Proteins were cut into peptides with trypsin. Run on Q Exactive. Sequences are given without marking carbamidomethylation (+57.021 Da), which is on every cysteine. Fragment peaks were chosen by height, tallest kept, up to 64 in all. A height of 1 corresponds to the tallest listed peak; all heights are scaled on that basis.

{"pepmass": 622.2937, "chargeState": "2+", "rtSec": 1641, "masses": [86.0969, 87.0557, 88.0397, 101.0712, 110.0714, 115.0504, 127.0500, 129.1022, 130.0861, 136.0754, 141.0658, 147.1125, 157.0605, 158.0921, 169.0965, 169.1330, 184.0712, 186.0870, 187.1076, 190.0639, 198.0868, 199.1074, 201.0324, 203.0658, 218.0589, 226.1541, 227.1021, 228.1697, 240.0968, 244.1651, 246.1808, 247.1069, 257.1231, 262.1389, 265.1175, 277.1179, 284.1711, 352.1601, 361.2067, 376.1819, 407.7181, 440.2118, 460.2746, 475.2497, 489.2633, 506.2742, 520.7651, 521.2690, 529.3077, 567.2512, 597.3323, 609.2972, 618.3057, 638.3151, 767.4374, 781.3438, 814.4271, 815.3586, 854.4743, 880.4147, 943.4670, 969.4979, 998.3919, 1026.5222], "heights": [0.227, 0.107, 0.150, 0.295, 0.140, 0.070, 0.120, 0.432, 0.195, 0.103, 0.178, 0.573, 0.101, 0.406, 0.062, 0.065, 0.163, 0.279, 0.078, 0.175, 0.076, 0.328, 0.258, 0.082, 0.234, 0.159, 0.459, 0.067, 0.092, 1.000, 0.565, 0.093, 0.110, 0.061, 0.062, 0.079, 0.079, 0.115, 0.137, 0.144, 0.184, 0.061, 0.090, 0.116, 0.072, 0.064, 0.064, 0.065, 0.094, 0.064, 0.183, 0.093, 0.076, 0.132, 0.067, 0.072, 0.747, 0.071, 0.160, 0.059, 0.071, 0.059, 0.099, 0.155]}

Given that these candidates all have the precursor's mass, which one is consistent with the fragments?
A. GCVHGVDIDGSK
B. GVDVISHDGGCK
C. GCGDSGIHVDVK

It is C, GCGDSGIHVDVK.

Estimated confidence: probable
Labelled peaks:
86.10  immonium L/I
88.04  immonium D
110.07  immonium H
129.10  y1-H2O
130.09  y1-NH3
147.11  y1
190.06  a2
218.06  b2
228.17  y2-H2O
246.18  y2
352.16  int. HVD
361.21  y3
460.27  y4
597.33  y5
767.44  y7
854.47  y8
969.50  y9
998.39  b10
1026.52  y10